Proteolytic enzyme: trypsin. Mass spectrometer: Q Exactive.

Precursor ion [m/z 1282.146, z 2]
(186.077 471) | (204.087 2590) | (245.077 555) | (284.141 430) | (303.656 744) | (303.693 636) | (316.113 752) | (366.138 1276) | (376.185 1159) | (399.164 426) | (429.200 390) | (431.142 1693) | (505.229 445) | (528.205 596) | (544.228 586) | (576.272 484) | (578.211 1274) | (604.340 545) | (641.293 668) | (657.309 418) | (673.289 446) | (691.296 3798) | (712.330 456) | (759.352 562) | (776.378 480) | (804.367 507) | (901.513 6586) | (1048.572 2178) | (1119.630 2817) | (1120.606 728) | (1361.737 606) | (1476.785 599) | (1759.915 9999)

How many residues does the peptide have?
The peptide is 22 residues long.

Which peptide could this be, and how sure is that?
LFDEADIPWDEIAFPTVSQTLR [99%]

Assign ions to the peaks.
245.077: internal DE | 284.141: internal PW | 316.113: internal DEA | 376.185: b3 | 399.164: internal PWD | 429.200: internal EADI | 431.142: internal DEAD | 505.229: b4 | 576.272: b5 | 604.340: y5 | 641.293: internal PWDEI | 673.289: b6-H2O | 691.296: b6 | 712.330: internal PWDEIA | 776.378: a7 | 804.367: b7 | 901.513: y8 | 1048.572: y9 | 1119.630: y10 | 1361.737: y12 | 1476.785: y13 | 1759.915: y15